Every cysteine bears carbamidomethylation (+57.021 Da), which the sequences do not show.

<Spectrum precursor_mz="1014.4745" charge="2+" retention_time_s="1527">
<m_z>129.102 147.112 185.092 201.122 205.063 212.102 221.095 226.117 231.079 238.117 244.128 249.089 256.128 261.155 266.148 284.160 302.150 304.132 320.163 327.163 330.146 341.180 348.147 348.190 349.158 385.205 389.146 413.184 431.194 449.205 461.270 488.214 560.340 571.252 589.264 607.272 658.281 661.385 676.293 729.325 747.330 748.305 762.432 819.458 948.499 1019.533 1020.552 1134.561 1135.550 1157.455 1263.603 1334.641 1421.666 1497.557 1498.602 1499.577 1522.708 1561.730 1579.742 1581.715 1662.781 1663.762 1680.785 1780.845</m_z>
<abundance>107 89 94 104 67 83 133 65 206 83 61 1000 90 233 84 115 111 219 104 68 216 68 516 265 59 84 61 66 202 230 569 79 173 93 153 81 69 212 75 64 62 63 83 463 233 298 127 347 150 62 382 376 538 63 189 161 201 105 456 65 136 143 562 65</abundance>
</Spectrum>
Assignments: [(147.112, "y1+"), (261.155, "y2+"), (348.190, "y3+"), (461.270, "y4+"), (560.340, "y5+"), (661.385, "y6+"), (762.432, "y7+"), (819.458, "y8+"), (948.499, "y9+"), (1019.533, "y10+"), (1134.561, "y11+"), (1263.603, "y12+"), (1334.641, "y13+"), (1421.666, "y14+"), (1522.708, "y15+"), (1579.742, "y16+"), (249.089, "b2+"), (449.205, "b4+"), (607.272, "b6+"), (129.102, "y1-H2O+"), (244.128, "y2-NH3+"), (1561.730, "y16-H2O+"), (1663.762, "y17-NH3+"), (185.092, "b2-CH4SO+"), (231.079, "b2-H2O+"), (284.160, "b3-CH4SO+"), (330.146, "b3-H2O+"), (385.205, "b4-CH4SO+"), (431.194, "b4-H2O+"), (488.214, "b5-H2O+"), (589.264, "b6-H2O+"), (676.293, "b7-H2O+"), (747.330, "b8-H2O+"), (221.095, "a2+"), (320.163, "a3+"), (201.122, "internal TV")]
Possible identities:
- M[Oxidation]TVTGTSAEDAEGTTVLSNK | 0.99
Mods: oxidation on M1
Molecular formula: C81H138N22O36S
Theoretical neutral mass: 2026.9365 Da
Bonds covered: 17 of 19
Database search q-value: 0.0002
From protein: Dolichyl-diphosphooligosaccharide--protein glycosyltransferase subunit 2 (RPN2, A0A2B4SHX5)
Protein's organism: Stylophora pistillata
Observed mass: 2026.934 Da
Stretches of unproven order: M1-T2, V3-T4

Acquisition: In terms of species, the sample is from Stylophora pistillata. Experimental condition: material: whole body tissue; treatment: seawater pCO2 ~940 ppm; time: 62 days; medium: seawater at 28 C; method: Q Exactive HF, label-free. Proteins were cut into peptides with trypsin. The fragments were produced by HCD.